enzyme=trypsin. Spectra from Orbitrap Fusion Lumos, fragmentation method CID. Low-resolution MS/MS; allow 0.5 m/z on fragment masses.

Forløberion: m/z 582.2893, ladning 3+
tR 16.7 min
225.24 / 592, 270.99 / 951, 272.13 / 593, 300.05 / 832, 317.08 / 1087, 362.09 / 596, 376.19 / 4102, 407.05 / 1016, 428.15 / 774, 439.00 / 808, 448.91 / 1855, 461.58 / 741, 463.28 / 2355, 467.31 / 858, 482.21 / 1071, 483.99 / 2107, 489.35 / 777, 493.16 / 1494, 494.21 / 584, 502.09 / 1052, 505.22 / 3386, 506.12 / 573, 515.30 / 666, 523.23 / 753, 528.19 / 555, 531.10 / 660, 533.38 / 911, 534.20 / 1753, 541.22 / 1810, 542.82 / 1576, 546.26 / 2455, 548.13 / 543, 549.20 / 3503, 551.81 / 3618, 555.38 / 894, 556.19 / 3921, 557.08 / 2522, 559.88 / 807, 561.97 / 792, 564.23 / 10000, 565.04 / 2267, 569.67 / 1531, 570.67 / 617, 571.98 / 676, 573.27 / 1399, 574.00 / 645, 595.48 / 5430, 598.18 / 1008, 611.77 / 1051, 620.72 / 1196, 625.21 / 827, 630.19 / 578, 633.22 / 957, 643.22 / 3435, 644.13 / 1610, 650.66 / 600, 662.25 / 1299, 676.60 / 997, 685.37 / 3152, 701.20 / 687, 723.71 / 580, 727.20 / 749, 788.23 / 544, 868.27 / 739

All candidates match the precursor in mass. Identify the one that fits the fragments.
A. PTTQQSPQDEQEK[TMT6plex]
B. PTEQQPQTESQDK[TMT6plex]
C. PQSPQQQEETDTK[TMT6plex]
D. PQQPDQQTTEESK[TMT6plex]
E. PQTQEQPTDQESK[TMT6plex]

A = PTTQQSPQDEQEK[TMT6plex].

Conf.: 0.99
Ion assignments:
300.05 → b3
317.08 → y3 2+
376.19 → y1
428.15 → b4
505.22 → y2
506.12 → y2 M+1
551.81 → y7 2+
556.19 → b5
595.48 → y8 2+
611.77 → b11-H2O 2+
620.72 → b11 2+
625.21 → b6-H2O
633.22 → y3
643.22 → b6
644.13 → b6 M+1
685.37 → b12 2+
868.27 → b8